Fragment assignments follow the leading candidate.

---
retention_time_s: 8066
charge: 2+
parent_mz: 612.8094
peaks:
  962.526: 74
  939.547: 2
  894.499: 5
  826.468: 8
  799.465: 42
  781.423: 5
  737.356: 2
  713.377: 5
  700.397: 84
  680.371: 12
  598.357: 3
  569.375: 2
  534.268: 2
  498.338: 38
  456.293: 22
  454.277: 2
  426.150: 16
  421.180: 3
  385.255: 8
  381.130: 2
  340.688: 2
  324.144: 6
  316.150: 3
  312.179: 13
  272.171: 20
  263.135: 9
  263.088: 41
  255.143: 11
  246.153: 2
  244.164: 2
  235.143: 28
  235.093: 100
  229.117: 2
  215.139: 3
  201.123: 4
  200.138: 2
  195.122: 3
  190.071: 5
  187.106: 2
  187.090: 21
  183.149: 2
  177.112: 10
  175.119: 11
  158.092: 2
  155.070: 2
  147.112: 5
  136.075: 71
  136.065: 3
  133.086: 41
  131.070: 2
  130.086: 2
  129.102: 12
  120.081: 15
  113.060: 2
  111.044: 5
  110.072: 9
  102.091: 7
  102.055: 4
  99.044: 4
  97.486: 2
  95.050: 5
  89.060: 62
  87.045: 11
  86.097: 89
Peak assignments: 86.10 immonium L/I; 136.08 immonium Y; 158.09 y1-NH3; 175.12 y1; 187.11 VS internal; 201.12 DI-CO internal; 229.12 DI internal; 235.09 a2; 255.14 y2-NH3; 263.09 b2; 272.17 y2; 316.15 SDI internal; 385.26 y3; 426.15 b3; 498.34 y4; 700.40 y6; 799.47 y7; 962.53 y8
Proposed peptides:
1. C[+45.9877]IYVSDILPR | 99%
Formula: C54H89N13O15S2 | Share of listed intensity explained: 62% | Species: Saccharomyces cerevisiae

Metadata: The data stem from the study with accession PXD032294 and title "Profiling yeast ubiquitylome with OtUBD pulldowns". The specimen is from Saccharomyces cerevisiae. The study tests an affinity resin built from a high-affinity ubiquitin-binding domain (OtUBD) for enriching ubiquitylated proteins from budding yeast lysates. One experiment compares OtUBD resin with a control resin under native and denaturing lysis. A second compares OtUBD-enriched ubiquitylomes of wild-type yeast with E3 ligase deletion strains (bre1Δ, pib1Δ) by label-free quantitation. Enzyme used for proteolysis: trypsin. The peptides were measured on Q Exactive.